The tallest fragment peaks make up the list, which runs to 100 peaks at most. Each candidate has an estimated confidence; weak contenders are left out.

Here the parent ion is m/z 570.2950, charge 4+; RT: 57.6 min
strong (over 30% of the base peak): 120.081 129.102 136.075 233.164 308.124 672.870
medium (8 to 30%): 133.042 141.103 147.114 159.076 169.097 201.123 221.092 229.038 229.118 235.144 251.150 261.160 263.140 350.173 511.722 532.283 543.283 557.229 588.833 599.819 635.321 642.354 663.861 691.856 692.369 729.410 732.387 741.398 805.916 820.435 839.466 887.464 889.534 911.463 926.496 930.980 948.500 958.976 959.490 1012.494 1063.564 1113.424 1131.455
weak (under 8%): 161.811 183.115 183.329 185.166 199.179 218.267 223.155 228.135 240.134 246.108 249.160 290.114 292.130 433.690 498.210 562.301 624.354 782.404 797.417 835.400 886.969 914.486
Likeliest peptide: FLTGSYQVLEKTESEQYKK
Match probability: 99%
PTMs: none
Formula: C103H160N24O34
Calculated mass: 2277.1529 Da
Cleavages seen: 10 of 18
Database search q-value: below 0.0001
Protein match: Arf-GAP with GTPase, ANK repeat and PH domain-containing protein 2 (AGAP2, Q99490)
Measured neutral mass: 2277.151 Da
Order taken from the database: F1-L2, G4-S5, Y6-Q7, E10-K11, S14-K18
Ions assigned:
mz,ion
136.075,immonium Y
120.081,immonium F
308.124,int. GSY
233.164,a_2
129.102,y_1-H2O
741.398,y_12++
691.856,y_11++
1012.494,y_8
911.463,y_7
261.160,b_2
147.114,y_1
732.387,y_12-H2O++
635.321,y_10++
887.464,y_14++ iso1
958.976,y_16++
886.969,y_14++
782.404,y_6
290.114,int. GSY-H2O
246.108,int. TGS

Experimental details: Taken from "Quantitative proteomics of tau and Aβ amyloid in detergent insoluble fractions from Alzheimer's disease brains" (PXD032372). The material is from Homo sapiens. Experimental condition: material: frontal cortex; clinical group: Alzheimer's disease. Digestion was done with trypsin. Mass spectrometer: Orbitrap Eclipse. Fragmentation method: HCD.